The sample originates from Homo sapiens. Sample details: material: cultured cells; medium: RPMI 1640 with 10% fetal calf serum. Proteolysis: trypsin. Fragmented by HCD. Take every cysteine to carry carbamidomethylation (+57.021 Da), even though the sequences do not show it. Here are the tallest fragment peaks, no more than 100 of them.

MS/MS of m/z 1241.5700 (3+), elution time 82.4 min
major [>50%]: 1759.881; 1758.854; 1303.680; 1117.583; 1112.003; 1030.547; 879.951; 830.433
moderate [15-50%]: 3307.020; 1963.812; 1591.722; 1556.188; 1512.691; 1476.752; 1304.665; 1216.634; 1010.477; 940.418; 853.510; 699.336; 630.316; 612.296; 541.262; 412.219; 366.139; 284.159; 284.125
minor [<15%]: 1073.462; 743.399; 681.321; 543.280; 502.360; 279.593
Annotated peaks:
| m/z | ion |
|---|---|
| 543.280 | y5 |
| 630.316 | y6 +S |
| 743.399 | y7 +L |
| 830.433 | y8 +S |
| 1030.547 | y10 +SL |
| 1117.583 | y11 +S |
| 1216.634 | y12 +V |
| 1303.680 | y13 +S |
| 1758.854 | y18 |
| 879.951 | y18++ |
| 284.159 | b3 +SPV |
| 412.219 | b4 +Q |
| 541.262 | b5 +E |
| 612.296 | b6 +A |
| 699.336 | b7 +S |
| 1073.462 | b11 |
| 1963.812 | b19 |
| 681.321 | b7-H2O |
| 284.125 | int(DPA) |
First choice: SPVQEASSATDTDTNSQEDPADTASVSSLSLSTGHTK at M+1
ID confidence: tentative
Other contenders: SPVQEASSATDTDTN(deam)SQEDPADTASVSSLSLSTGHTK, doubtful; SPVQEASSATDTDTNSQ(deam)EDPADTASVSSLSLSTGHTK, doubtful
Protein's organism: Homo sapiens; Neutral mass: 3721.688 Da (M+1 peak)